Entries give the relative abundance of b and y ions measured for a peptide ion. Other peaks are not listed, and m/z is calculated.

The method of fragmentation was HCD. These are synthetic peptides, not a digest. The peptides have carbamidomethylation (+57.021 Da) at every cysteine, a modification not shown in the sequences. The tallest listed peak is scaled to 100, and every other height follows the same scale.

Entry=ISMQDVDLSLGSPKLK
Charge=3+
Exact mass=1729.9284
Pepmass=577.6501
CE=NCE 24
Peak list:
809.429  100 = y15(2+); 765.913  70 = y14(2+); 700.393  28 = y13(2+); 629.398  21 = y6; 201.123  19 = b2; 636.364  16 = y12(2+)
829.514  8 = y8; 742.482  7 = y7; 789.345  7 = b7; 485.345  5 = y4; 415.261  4 = y8(2+); 578.850  4 = y11(2+)
371.745  3 = y7(2+); 471.803  3 = y9(2+); 1057.625  3 = y10; 147.113  2 = y1; 460.222  2 = b4; 529.316  2 = y10(2+)
572.377  2 = y5; 575.249  2 = b5; 902.429  2 = b8; 942.598  2 = y9; 989.461  2 = b9; 1271.721  2 = y12
674.318  1 = b6

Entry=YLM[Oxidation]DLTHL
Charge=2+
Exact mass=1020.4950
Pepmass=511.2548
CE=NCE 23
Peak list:
745.355  100 = y6; 277.155  40 = b2; 598.320  26 = y5; 429.723  20 = y7(2+); 858.439  14 = y7; 373.181  12 = y6(2+)
424.190  12 = b3; 132.102  10 = y1; 445.707  10 = b7(2+); 269.161  9 = y2; 370.208  7 = y3; 483.293  6 = y4
539.217  5 = b4

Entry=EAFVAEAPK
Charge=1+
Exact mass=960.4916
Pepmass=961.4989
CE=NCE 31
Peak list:
244.166  100 = y2; 315.203  92 = y3; 348.155  85 = b3; 647.304  64 = b6; 518.261  63 = b5; 447.224  57 = b4
515.282  40 = y5; 201.087  35 = b2; 444.245  32 = y4; 718.341  22 = b7; 147.113  20 = y1; 614.351  13 = y6

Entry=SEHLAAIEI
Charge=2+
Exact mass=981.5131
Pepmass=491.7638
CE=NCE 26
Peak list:
609.299  100 = b6; 722.383  88 = b7; 851.426  83 = b8; 132.102  75 = y1; 538.262  27 = b5; 467.225  15 = b4
261.145  13 = y2; 354.141  10 = b3; 426.217  7 = b8(2+); 305.153  3 = b6(2+); 361.695  3 = b7(2+)

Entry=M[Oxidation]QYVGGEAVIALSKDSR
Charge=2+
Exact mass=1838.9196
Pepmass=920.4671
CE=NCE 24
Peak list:
1302.701  100 = y13; 439.165  62 = b3; 262.151  54 = y2; 889.510  46 = y8; 1401.770  40 = y14; 776.426  39 = y7
276.101  37 = b2; 592.305  36 = y5; 538.233  33 = b4; 1578.783  24 = b15; 1564.833  23 = y15; 1245.680  20 = y12
705.389  19 = y6; 782.920  19 = y15(2+); 1059.616  19 = y10; 951.424  16 = b9; 988.579  14 = y9; 1064.508  11 = b10
781.319  9 = b7; 377.178  8 = y3; 505.273  8 = y4; 1135.545  8 = b11; 595.254  7 = b5; 1248.629  6 = b12
175.119  5 = y1; 852.356  5 = b8; 1188.658  5 = y11; 701.388  4 = y14(2+)